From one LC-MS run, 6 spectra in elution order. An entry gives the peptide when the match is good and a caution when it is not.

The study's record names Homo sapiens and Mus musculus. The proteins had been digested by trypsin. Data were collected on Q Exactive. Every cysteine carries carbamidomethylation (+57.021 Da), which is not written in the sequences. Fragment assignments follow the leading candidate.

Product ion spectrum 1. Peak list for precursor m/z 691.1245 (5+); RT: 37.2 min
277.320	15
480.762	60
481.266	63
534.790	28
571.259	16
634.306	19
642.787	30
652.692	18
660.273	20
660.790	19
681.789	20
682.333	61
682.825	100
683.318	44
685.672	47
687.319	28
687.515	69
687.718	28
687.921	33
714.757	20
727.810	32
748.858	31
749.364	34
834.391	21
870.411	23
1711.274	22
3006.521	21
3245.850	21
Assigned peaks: none made
Call: unassigned
Precursor neutral mass: 3450.586 Da

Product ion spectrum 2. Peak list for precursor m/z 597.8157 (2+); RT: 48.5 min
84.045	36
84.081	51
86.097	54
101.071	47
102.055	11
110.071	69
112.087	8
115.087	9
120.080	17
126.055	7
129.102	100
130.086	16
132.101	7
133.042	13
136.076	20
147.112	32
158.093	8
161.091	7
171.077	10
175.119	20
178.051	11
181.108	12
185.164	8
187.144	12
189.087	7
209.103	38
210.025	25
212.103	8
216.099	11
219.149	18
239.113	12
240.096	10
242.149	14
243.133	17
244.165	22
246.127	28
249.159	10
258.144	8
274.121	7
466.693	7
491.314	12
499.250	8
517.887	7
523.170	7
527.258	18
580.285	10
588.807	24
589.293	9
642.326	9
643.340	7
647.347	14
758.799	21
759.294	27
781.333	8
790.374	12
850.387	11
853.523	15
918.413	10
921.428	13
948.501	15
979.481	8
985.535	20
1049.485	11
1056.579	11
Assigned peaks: none made
Call: no peptide assigned
Precursor neutral mass: 1193.617 Da

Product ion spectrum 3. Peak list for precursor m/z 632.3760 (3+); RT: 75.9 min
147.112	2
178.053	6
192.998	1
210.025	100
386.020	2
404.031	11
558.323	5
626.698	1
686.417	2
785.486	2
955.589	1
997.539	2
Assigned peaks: 997.539 [y10], 785.486 [b8], 626.698 [p-NH3 3+]
Call: LAVGFLLALAPDRAAGALR - 25%
Precursor neutral mass: 1894.106 Da

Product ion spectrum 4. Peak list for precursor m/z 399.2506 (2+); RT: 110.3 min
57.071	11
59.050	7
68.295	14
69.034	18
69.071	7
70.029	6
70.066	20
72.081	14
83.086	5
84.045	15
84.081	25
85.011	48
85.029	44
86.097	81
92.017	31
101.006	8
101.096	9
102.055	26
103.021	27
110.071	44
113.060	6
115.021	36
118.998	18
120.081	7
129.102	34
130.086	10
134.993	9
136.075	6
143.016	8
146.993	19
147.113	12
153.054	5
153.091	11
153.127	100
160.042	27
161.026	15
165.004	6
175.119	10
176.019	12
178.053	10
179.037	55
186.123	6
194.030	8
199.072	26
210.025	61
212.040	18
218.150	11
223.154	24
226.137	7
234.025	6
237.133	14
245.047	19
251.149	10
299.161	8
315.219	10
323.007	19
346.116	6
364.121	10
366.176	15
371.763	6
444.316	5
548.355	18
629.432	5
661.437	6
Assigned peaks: none made
Call: no peptide assigned
Precursor neutral mass: 796.487 Da

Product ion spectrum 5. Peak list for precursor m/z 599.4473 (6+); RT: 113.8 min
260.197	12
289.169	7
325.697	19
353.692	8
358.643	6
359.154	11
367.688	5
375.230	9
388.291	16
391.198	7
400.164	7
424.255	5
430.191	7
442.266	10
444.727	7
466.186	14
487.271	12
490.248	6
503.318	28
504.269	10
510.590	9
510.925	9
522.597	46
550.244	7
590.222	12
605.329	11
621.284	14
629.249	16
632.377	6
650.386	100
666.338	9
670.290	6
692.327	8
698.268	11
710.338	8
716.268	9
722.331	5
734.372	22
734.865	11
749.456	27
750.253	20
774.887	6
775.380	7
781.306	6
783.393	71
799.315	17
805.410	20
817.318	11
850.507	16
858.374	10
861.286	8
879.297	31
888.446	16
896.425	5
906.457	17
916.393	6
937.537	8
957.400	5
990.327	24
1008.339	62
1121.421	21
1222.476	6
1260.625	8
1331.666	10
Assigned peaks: none made
Call: no confident match
Precursor neutral mass: 3590.640 Da

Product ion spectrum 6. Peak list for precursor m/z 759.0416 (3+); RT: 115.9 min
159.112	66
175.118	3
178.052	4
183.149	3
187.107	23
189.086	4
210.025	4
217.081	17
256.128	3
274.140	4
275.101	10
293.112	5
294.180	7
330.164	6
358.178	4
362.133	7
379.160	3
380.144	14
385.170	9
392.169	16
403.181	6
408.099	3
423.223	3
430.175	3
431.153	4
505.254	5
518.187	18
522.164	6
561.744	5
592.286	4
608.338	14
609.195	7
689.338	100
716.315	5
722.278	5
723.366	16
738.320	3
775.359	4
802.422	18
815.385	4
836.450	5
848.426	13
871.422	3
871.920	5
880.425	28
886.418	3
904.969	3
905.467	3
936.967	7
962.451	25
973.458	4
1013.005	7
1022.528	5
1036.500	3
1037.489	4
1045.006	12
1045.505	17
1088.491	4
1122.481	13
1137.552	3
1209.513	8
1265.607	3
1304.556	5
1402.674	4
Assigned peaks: none made
Call: unknown
Precursor neutral mass: 2274.103 Da